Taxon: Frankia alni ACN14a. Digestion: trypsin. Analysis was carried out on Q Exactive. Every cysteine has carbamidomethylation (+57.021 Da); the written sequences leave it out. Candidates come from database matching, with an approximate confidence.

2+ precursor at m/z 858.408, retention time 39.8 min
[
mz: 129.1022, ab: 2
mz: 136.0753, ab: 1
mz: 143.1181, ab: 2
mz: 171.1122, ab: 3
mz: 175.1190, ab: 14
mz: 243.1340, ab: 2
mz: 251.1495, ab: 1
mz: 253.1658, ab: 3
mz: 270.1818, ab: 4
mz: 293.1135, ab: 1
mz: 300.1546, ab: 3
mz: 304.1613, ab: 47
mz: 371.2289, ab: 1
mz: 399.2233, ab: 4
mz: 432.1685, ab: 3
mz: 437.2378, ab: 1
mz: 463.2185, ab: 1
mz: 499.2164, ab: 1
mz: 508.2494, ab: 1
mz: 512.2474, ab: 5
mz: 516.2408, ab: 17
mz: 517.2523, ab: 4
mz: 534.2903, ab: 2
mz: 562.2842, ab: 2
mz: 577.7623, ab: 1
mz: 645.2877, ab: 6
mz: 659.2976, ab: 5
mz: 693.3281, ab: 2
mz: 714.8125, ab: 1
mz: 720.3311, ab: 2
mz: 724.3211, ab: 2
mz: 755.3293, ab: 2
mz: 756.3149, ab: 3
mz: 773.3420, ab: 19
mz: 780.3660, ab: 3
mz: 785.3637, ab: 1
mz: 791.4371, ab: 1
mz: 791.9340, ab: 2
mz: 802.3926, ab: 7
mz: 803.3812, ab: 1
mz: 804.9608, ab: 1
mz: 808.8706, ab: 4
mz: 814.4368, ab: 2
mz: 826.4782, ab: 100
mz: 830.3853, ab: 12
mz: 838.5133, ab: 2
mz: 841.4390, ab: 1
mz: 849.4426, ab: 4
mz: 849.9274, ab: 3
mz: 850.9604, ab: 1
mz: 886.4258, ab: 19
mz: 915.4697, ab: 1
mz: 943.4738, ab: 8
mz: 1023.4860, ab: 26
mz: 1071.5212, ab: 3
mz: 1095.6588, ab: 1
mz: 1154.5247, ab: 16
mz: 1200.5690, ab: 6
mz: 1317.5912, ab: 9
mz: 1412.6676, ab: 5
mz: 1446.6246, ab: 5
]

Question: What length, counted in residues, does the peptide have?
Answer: 14 residues in total.

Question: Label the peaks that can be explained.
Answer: y1 +R 175.1190, y2 +E 304.1613, y4 +PD 516.2408, y5 +E 645.2877, y6 +Q 773.3420, y7 +I 886.4258, y8 +H 1023.4860, y8++ 512.2474, y9 +M 1154.5247, y9++ 577.7623, y10 +Y 1317.5912, y10++ 659.2976, y11 +E 1446.6246, y12++ +I 780.3660, y13++ +G 808.8706, b3 +VGI 270.1818, b4 +E 399.2233, b5 +Y 562.2842, b6 +M 693.3281, b7 +H 830.3853, b8 +I 943.4738, b9 +Q 1071.5212, b10 +E 1200.5690, y4-NH3 499.2164, y6-H2O 755.3293, y6-NH3 756.3149, y11-H2O++ 714.8125, a2 129.1022, a4 371.2289, a5 534.2903, a7 802.3926, a8 915.4697, internal GI-CO 143.1181, internal GI 171.1122, internal IE 243.1340, internal HI 251.1495, internal EY 293.1135, internal GIE 300.1546, internal YMH 432.1685, internal GIEY 463.2185, internal HIQE 508.2494, imm. Y 136.0753

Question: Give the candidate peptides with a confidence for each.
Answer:
- VGIEYMHIQEPDER | high, 99%

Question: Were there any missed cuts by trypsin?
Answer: None.

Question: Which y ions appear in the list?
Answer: y1, y2, y4, y5, y6, y7, y8, y9, y10, y11, y12 and y13.

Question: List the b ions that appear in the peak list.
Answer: b3, b4, b5, b6, b7, b8, b9 and b10.

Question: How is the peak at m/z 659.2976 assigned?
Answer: The m/z 659.2976 peak is y10++, meaning the last 10 residues (YMHIQEPDER), charge 2+.